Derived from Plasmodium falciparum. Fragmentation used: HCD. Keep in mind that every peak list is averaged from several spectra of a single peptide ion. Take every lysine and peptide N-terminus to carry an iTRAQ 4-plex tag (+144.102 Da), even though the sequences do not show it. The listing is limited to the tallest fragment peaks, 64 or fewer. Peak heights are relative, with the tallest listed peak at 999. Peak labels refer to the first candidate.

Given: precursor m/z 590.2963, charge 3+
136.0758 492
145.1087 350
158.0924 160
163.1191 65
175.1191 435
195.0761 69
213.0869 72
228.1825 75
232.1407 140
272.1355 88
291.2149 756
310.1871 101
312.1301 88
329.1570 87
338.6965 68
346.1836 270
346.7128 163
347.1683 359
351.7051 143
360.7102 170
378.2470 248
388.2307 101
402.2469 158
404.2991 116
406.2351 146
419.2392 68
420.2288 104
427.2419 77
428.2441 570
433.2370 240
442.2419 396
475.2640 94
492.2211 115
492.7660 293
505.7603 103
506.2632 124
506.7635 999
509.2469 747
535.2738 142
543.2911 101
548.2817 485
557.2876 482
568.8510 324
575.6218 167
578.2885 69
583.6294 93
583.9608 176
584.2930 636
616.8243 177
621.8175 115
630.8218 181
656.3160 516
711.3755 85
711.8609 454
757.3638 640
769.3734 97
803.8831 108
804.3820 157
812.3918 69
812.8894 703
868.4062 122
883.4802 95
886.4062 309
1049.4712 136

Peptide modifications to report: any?
Negative.

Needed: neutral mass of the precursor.
The m/z less the proton mass (1.00728), all multiplied by 3, is 1767.867 Da.

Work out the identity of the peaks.
Imm-Y at 136.0758, tag ion at 145.1087, y1-17 at 158.0924, y1 at 175.1191, b1 at 232.1407, y2-17 at 272.1355, b3^2 at 310.1871, b2-18 at 329.1570, y3 at 346.1836, b2 at 347.1683, b4-18^2 at 351.7051, b4^2 at 360.7102, internal DK at 388.2307, b5-18^2 at 433.2370, b5^2 at 442.2419, y4-17 at 492.2211, b6^2 at 506.7635, y4 at 509.2469, b7-18^2 at 548.2817, b7^2 at 557.2876, p-18^3 at 584.2930, b8-18^2 at 621.8175, b8^2 at 630.8218, y5 at 656.3160, y10^2 at 711.8609, y6 at 757.3638, y11^2 at 769.3734, b5 at 883.4802, y7 at 886.4062, y8 at 1049.4712

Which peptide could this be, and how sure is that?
{"SDKTYETFYGNR": 0.99}

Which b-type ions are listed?
b1, b2, b3, b4, b5, b6, b7 and b8.